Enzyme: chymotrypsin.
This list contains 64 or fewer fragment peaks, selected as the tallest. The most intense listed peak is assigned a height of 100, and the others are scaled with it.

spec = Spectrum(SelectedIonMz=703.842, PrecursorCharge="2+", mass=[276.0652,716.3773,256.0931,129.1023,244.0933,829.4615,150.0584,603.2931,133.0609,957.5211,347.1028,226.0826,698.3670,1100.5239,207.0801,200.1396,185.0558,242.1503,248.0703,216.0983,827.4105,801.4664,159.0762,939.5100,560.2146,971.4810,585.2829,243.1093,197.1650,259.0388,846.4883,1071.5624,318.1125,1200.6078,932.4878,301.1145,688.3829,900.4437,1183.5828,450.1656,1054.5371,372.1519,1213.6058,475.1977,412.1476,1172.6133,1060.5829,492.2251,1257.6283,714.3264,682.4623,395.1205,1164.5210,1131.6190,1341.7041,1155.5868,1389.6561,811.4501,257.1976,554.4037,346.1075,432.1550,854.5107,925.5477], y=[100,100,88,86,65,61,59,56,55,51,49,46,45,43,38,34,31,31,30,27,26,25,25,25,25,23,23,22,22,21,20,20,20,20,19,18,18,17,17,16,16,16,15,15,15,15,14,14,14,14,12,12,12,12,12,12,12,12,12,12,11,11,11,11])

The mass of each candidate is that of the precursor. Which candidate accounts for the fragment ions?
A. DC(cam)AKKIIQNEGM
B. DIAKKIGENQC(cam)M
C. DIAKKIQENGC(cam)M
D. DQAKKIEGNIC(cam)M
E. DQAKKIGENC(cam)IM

A, peptide DC(cam)AKKIIQNEGM.

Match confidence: near certain, 99%
What each peak is: 150.0584 is y(1), 200.1396 is internal-AK, 207.0801 is y(2), 216.0983 is internal-NE-CO, 226.0826 is internal-NE-H2O, 242.1503 is internal-IQ, 243.1093 is internal-QN, 244.0933 is internal-NE, 248.0703 is a(2), 257.1976 is internal-KK, 276.0652 is b(2), 301.1145 is internal-NEG, 318.1125 is y(3)-H2O, 347.1028 is b(3), 372.1519 is internal-QNE, 432.1550 is y(4)-H2O, 450.1656 is y(4), 475.1977 is b(4), 560.2146 is y(5)-H2O, 585.2829 is b(5)-H2O, 603.2931 is b(5), 688.3829 is a(6), 698.3670 is b(6)-H2O, 716.3773 is b(6), 801.4664 is a(7), 811.4501 is b(7)-H2O, 829.4615 is b(7), 932.4878 is y(8), 939.5100 is b(8)-H2O, 957.5211 is b(8), 1054.5371 is b(9)-NH3, 1060.5829 is y(9), 1071.5624 is b(9), 1131.6190 is y(10), 1172.6133 is a(10), 1183.5828 is b(10)-NH3, 1200.6078 is b(10), 1257.6283 is b(11)